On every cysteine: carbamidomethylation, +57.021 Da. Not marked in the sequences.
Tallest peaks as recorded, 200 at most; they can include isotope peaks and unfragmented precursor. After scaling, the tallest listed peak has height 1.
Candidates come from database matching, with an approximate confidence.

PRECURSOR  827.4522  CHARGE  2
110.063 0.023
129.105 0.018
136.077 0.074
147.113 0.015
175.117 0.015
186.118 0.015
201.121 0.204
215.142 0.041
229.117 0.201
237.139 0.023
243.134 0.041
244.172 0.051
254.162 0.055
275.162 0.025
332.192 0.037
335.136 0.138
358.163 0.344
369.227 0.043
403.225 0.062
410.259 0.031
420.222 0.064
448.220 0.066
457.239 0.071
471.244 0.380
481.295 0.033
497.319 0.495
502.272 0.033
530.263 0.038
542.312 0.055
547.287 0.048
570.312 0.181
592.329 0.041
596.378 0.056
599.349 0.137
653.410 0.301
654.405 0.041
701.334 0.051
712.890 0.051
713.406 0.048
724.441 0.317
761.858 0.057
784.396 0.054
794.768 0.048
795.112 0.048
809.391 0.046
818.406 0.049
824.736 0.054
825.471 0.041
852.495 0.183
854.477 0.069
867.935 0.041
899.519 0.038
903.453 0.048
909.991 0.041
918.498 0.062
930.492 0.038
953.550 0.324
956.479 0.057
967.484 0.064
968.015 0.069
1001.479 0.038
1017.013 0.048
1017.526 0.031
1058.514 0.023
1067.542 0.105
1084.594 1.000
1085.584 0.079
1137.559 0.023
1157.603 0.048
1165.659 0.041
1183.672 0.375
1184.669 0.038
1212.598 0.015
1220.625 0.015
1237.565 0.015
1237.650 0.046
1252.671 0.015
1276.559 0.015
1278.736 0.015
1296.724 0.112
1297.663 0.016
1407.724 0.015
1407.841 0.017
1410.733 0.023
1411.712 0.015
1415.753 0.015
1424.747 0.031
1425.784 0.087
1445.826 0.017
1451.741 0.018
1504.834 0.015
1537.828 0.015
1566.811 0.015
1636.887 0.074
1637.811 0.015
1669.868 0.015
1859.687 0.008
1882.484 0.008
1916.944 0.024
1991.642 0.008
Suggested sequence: DIELVMTQAGVPRPK 0.99
Error: -1.3 ppm; Intensity explained: 63%; Bond coverage: 12 of 14; Observed mass: 1652.890 Da
Labelled peaks: 147.113: y1, 497.319: y4, 596.378: y5, 653.410: y6, 724.441: y7, 852.495: y8, 953.550: y9, 1084.594: y10, 1183.672: y11, 592.329: y11²⁺, 1296.724: y12, 1425.784: y13, 713.406: y13²⁺, 229.117: b2, 358.163: b3, 471.244: b4, 570.312: b5, 1001.479: b9, 1058.514: b10, 1157.603: b11, 1410.733: b13, 1165.659: y11-H2O, 1278.736: y12-H2O, 784.396: b7-H2O, 201.121: a2, 243.134: int(IE), 254.162: int(PR), 1184.669: y11+i

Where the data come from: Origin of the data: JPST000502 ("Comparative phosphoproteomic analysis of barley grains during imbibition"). Experimental condition: organism: Hordeum vulgare; strain: Golden Promise; material: embryo; extract: phosphopeptide enrichment (HAMMOC, titania). The proteins underwent trypsin digestion. Data were collected on TripleTOF 5600.